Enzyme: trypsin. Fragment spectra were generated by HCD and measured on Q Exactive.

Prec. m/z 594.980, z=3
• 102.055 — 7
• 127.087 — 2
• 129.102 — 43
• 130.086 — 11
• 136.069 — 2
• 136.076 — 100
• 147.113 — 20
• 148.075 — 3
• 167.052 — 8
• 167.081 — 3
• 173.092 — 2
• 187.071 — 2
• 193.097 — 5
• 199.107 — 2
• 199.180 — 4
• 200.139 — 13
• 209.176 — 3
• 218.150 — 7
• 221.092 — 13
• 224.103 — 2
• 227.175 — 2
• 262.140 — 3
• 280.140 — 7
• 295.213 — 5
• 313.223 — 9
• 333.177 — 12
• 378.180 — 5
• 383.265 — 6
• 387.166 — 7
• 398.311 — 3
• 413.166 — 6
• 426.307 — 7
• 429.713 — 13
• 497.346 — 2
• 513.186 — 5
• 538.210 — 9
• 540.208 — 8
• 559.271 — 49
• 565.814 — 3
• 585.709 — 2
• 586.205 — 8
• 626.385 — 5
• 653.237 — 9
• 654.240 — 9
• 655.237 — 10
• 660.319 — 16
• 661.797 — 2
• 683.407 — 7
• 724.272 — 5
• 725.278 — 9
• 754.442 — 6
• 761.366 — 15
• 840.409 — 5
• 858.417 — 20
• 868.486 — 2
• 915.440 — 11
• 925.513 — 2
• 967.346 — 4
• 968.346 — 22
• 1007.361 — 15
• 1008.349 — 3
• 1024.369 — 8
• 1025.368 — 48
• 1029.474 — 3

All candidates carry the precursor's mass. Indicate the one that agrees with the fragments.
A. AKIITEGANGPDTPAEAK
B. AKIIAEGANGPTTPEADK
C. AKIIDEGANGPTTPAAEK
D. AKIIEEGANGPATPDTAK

Best fit: B
Matches (b and y ions) = 5 for A, 20 for B, 4 for C and 5 for D.

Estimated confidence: 99%
Peak labels: 102.055 immonium E | 129.102 y1-H2O | 130.086 y1-NH3 | 147.113 y1 | 200.139 b2 | 262.140 y2 | 280.140 y5++ | 295.213 b3-H2O | 313.223 b3 | 333.177 y3 | 398.311 a4 | 413.166 internal-PEAD | 426.307 b4 | 429.713 y8++ | 497.346 b5 | 559.271 y5 | 626.385 b6 | 660.319 y6 | 683.407 b7 | 754.442 b8 | 761.366 y7 | 840.409 y8-H2O | 858.417 y8 | 868.486 b9 | 915.440 y9 | 925.513 b10 | 1029.474 y10